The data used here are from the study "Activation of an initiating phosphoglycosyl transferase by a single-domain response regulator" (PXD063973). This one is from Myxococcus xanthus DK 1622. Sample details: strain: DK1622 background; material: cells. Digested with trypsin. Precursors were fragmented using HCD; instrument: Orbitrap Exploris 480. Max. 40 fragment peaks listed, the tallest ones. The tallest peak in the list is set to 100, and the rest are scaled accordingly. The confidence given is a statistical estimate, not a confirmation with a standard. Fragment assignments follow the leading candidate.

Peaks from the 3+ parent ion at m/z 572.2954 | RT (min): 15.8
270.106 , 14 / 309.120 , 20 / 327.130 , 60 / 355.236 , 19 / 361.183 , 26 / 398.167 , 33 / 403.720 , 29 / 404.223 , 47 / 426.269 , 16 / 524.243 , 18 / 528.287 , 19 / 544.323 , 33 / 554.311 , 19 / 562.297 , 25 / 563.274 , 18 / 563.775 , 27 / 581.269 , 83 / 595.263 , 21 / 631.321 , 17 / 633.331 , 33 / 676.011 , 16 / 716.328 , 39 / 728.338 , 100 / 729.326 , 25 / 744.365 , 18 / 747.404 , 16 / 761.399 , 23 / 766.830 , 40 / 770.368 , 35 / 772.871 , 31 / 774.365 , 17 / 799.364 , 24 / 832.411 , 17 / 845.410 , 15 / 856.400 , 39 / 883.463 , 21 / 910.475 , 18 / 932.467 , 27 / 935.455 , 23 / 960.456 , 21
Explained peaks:
| m/z | ion |
|---|---|
| 562.297 | y5 |
| 633.331 | y6 |
| 761.399 | y7 |
| 832.411 | y8 |
| 770.368 | b8 |
| 883.463 | b9 |
| 744.365 | y7-NH3 |
First choice: KDPTADAALAQASQTAR
Confidence: 90%
Elemental formula: C70H119N23O27
Monoisotopic mass: 1713.8646 Da
Matched intensity: 15%
Organism: Myxococcus xanthus
Measured neutral mass: 1713.864 Da